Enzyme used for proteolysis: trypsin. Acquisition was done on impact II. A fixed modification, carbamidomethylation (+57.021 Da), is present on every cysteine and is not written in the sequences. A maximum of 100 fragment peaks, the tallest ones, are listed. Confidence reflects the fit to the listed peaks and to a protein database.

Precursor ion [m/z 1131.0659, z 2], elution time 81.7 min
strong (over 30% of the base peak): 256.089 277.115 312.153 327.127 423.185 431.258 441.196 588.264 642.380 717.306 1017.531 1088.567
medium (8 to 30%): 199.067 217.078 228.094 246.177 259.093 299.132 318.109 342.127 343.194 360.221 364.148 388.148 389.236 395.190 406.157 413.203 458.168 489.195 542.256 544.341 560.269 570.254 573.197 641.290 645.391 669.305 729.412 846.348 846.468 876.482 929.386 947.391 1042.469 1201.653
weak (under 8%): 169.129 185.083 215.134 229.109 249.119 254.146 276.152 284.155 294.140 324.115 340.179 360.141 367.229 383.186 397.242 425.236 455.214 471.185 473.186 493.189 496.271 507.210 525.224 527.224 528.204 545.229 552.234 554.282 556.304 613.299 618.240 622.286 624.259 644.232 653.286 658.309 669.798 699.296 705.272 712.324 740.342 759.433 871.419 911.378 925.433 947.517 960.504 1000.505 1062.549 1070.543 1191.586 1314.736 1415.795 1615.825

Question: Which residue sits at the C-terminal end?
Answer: Lysine [K].

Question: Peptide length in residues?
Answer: A total of 21 residues.

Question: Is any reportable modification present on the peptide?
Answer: Yes, this peptide carries cyclisation to pyroglutamate on the N-terminus.

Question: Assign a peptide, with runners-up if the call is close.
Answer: (pyro)-QLSEFEETLLAGNSNTLANVK (confidence 99%)

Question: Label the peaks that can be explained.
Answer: 246.18 y2, 259.09 int(EE), 277.12 int(EF), 284.16 a3, 294.14 b3-H2O, 312.15 b3, 342.13 int(EET-H2O), 343.19 y3-NH3, 360.14 int(EET), 360.22 y3, 364.15 int(SEF), 388.15 int(EFE-H2O), 406.16 int(EFE), 413.20 a4, 423.19 b4-H2O, 431.26 y4, 441.20 b4, 493.19 int(SEFE), 507.21 int(FEET), 544.34 y5, 560.27 a5, 570.25 b5-H2O, 588.26 b5, 645.39 y6, 699.30 b6-H2O, 717.31 b6, 759.43 y7, 846.35 b7, 846.47 y8, 929.39 b8-H2O, 947.39 b8, 960.50 y9, 1000.51 y10-NH3, 1017.53 y10, 1042.47 b9-H2O, 1070.54 y11-H2O, 1088.57 y11, 1201.65 y12, 1314.74 y13, 1415.80 y14

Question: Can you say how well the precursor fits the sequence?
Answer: Computed m/z 1131.0684, giving -2.2 ppm error.

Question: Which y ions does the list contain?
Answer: y2, y3, y4, y5, y6, y7, y8, y9, y10, y11, y12, y13 and y14.

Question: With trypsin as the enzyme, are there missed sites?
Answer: Zero.

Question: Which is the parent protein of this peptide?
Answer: Internal virion protein (gp37, A9J7C5), residues 475 to 495.